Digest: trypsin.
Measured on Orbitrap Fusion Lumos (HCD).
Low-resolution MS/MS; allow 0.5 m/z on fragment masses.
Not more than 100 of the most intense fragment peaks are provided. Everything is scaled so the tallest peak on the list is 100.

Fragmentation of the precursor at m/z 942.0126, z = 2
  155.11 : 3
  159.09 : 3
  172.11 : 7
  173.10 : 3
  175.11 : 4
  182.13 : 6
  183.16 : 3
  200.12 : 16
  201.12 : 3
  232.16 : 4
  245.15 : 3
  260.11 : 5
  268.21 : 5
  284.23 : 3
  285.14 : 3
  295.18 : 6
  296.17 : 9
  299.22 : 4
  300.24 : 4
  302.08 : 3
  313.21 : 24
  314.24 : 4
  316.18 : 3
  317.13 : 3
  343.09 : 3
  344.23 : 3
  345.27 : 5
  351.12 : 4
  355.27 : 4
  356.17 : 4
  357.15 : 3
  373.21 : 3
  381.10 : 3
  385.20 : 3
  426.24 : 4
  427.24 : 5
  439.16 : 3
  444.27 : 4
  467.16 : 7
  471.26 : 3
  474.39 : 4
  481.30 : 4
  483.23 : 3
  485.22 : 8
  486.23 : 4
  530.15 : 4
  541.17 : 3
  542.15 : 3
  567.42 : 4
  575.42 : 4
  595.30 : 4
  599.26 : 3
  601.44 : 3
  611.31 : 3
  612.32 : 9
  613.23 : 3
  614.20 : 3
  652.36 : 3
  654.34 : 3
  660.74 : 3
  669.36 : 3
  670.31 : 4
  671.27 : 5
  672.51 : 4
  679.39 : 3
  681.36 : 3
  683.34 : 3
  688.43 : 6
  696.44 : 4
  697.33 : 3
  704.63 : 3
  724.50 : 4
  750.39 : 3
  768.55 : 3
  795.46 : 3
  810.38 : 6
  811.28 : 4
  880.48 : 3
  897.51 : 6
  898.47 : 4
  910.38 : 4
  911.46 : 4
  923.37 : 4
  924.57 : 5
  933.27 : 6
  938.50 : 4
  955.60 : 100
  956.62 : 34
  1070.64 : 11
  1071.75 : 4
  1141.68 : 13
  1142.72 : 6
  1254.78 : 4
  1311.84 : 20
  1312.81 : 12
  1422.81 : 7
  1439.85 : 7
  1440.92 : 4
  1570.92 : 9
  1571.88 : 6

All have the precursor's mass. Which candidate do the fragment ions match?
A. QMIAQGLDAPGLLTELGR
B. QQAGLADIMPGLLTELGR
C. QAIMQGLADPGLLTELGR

C fits best. The number of matched b and y ions is 14 for A, 9 for B and 16 for C.

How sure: 99%
Ions assigned: 172.11: a2; 175.11: y1; 182.13: b2-18; 200.12: b2; 232.16: y2; 295.18: b3-18; 296.17: b3-17; 313.21: b3; 345.27: y3; 426.24: b4-18; 427.24: b4-17; 444.27: b4; 474.39: y4; 575.42: y5; 601.44: a6; 611.31: b6-18; 612.32: b6-17; 613.23: b6-17 isotope; 688.43: y6; 724.50: b7-18; 795.46: b8-18; 911.46: b9-17; 955.60: y9; 956.62: y9 isotope; 1070.64: y10; 1071.75: y10 isotope; 1141.68: y11; 1142.72: y11 isotope; 1254.78: y12; 1311.84: y13; 1312.81: y13 isotope; 1422.81: y14-17; 1439.85: y14; 1440.92: y14 isotope; 1570.92: y15; 1571.88: y15 isotope